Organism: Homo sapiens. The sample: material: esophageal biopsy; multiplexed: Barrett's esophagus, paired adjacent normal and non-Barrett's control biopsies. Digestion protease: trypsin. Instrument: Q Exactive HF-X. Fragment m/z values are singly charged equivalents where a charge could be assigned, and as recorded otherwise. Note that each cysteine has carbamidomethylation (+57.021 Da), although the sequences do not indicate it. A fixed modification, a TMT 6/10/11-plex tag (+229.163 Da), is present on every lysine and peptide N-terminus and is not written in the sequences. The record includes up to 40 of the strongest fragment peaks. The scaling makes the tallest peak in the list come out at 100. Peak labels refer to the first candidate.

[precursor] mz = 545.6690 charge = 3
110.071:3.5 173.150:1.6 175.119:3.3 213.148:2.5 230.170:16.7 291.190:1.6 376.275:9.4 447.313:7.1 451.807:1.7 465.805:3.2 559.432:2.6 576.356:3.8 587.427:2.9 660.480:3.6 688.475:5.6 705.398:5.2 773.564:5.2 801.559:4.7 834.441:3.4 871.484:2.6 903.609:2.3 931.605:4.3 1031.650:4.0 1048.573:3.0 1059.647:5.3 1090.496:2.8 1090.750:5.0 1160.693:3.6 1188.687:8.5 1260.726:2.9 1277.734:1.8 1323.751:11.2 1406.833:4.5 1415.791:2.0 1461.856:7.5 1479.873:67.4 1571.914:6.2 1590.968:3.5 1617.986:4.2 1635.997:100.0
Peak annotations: 230.17 is whole tag; 376.28 is y(1); 447.31 is y(2); 465.81 is b(4)^2; 559.43 is a(1); 576.36 is y(3); 587.43 is b(1); 660.48 is a(2); 688.48 is b(2); 705.40 is y(4); 773.56 is a(3); 801.56 is b(3); 834.44 is y(5); 1031.65 is a(5); 1048.57 is y(7); 1059.65 is b(5); 1160.69 is a(6); 1188.69 is b(6)
Best match: KTLEEEAK
Chance of being right: 0.99
Elemental formula: C64[13C]12H130N13[15N]3O22 | Monoisotopic mass: 1633.9859 Da | Precursor error: -0.5 ppm | Bond coverage: 7 of 7 | From protein: Myosin-9 (MYH9, P35579) | Location: 1174-1181 | Taxon: Homo sapiens